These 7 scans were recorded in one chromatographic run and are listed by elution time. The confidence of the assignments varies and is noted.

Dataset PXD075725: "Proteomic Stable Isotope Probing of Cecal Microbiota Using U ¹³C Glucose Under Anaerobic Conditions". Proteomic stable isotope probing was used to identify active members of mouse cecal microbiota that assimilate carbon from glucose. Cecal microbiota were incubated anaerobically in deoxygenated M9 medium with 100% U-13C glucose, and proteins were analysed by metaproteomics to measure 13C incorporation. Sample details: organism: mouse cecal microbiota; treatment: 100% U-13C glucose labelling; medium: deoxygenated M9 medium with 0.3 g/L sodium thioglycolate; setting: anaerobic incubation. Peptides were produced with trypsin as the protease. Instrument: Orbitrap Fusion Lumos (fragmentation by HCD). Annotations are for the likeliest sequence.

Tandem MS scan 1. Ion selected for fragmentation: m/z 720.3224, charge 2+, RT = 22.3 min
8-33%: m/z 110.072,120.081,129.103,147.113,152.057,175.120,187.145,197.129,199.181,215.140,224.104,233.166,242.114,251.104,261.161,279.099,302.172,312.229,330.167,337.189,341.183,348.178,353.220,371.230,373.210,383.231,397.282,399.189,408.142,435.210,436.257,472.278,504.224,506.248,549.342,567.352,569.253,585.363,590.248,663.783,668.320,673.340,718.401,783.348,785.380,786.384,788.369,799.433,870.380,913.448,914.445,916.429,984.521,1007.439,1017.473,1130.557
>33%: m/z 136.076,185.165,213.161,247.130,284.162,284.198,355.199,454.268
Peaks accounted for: immonium H = 110.07, immonium F = 120.08, immonium Y = 136.08, y1 = 175.12, a2 = 233.17, b2 = 261.16, y8++ = 504.22, y4 = 569.25, y10++ = 590.25, y11++ = 663.78, y5 = 668.32, y6 = 783.35, y7 = 870.38, y8 = 1007.44
Rank 1: IFGDHSDVYAC(cam)R
Conf.: 99%
Mods: carbamidomethylation on C11
Error: +0.2 ppm
Cleavage: one end was not made by the enzyme
Order not shown by the fragments: G3-D4, Y9-C11

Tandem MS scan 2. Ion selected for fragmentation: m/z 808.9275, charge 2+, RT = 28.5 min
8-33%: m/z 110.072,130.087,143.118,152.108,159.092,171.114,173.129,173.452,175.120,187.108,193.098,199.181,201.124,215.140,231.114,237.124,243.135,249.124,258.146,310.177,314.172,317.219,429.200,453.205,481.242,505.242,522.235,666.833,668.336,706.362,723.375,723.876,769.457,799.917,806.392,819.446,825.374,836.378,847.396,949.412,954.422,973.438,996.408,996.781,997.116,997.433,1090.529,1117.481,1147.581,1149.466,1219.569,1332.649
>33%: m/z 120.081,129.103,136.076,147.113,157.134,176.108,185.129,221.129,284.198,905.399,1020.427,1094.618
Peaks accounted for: y1-H2O = 129.10, y1-NH3 = 130.09, a2 = 143.12, y1 = 147.11, b2 = 171.11, y2-NH3 = 258.15, b3 = 284.20, y4 = 522.24, y11++ = 666.83, y12++ = 723.38, y12++ iso1 = 723.88, b7 = 769.46, precursor-NH3++ = 799.92, y7 = 847.40, y9 = 1090.53, b10 = 1094.62, y10 = 1219.57, y11 = 1332.65
Rank 1: GLIIESRPLDC(cam)SQK at M+1
Conf.: 99%
Mods: carbamidomethylation on C11
Order not shown by the fragments: G1-L2, S6-R7, P8-D10, C11-Q13

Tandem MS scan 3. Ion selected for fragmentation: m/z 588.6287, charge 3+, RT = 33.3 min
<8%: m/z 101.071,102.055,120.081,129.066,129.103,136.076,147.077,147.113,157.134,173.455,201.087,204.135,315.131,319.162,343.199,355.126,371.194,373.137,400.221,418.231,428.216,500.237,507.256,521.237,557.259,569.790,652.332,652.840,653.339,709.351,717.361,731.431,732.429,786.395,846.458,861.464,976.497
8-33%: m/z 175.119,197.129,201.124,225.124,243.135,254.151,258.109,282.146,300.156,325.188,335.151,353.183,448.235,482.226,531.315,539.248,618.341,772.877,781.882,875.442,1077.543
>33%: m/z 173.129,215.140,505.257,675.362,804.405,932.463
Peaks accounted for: immonium E = 102.06, y1-H2O = 129.10, y1 = 147.11, a2 = 173.13, b2 = 201.12, y12++ = 652.84, y12++ iso1 = 653.34, y13++ = 717.36, y7 = 732.43, y14-H2O++ = 772.88, y14++ = 781.88, y8 = 861.46, y9 = 976.50, y10 = 1077.54
Rank 1: TVEENITDEIGKTGEK at M+1
Conf.: 90%
Mods: none
Order not shown by the fragments: T1-V2, N5-I6, I10-E15

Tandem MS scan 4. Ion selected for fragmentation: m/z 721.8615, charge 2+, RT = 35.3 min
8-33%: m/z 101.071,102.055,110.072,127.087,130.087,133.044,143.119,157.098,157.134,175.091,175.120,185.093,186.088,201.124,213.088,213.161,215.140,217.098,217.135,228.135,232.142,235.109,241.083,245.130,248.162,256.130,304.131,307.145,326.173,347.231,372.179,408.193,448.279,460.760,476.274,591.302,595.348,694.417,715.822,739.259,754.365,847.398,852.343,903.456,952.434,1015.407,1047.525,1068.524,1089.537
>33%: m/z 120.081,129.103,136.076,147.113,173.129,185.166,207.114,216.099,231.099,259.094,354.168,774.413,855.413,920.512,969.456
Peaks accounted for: a1 = 102.06, y1-H2O = 129.10, y1-NH3 = 130.09, immonium Y = 136.08, y1 = 147.11, a2 = 231.10, b2-H2O = 241.08, b2 = 259.09, y3 = 347.23, b3-H2O = 354.17, b3 = 372.18, y4 = 476.27, y5 = 591.30, y6 = 754.37, y7 = 855.41, y8-NH3 = 952.43, y8 = 969.46, y9 = 1068.52
Rank 1: EELVNTYDESLK at M+3
Conf.: 90%
Mods: none
Order not shown by the fragments: S10-L11

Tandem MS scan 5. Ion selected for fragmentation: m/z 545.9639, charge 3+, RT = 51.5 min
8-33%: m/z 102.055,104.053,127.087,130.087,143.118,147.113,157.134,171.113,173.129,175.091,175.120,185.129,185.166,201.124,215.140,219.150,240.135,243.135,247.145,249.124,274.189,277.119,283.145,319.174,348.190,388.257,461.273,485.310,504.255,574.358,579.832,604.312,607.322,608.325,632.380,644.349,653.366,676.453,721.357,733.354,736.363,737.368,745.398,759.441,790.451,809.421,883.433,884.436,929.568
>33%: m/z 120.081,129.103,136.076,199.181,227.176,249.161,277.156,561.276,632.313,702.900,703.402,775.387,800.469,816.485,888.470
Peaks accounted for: immonium E = 102.06, immonium M = 104.05, y1 = 175.12, y3 = 319.17, y5 = 504.26, y6 = 561.28, y7 = 632.31, b6 = 644.35, y8 = 745.40, b7 = 775.39, b8 = 888.47
Rank 1: AKEMIAMLLAGGQGSR at M+3
Conf.: 90%
Mods: none
Order not shown by the fragments: A1-A6, G12-Q13, G14-S15

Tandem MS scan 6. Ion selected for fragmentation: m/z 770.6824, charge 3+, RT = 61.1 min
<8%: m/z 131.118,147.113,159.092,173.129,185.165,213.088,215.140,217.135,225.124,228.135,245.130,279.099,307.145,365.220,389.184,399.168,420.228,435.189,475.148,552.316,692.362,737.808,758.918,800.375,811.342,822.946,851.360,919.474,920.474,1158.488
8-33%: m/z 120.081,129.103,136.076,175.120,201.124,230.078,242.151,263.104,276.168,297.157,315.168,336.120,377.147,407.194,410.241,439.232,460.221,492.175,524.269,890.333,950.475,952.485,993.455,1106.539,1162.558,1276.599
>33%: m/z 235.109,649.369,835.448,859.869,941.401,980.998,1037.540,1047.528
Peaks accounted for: immonium F = 120.08, y1-H2O = 129.10, immonium Y = 136.08, y1 = 147.11, b3 = 228.14, b4-H2O = 297.16, y2 = 307.15, b4 = 315.17, b5-H2O = 410.24, y3 = 420.23, y13++ = 737.81, y6 = 800.38, y14++ = 811.34, y15-NH3++ = 851.36, y15++ = 859.87, y16++ = 941.40, y10 = 1158.49
Rank 1: GGISIYPFANMGDADHQDLC(cam)K at M+1
Conf.: 99%
Mods: carbamidomethylation on C20
Order not shown by the fragments: G1-I3, A9-M11, G12-D15, H16-D18

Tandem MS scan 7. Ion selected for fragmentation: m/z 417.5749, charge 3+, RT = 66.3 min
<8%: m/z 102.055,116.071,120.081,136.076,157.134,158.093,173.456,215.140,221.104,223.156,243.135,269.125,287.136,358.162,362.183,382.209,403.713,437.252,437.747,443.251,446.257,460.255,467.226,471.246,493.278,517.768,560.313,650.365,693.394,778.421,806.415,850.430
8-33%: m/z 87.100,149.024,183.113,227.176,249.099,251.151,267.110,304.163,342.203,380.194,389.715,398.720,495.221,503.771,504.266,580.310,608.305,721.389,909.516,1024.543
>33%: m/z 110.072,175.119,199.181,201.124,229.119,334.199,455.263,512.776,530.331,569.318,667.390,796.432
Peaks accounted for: no ion series assigned
Rank 1: not identified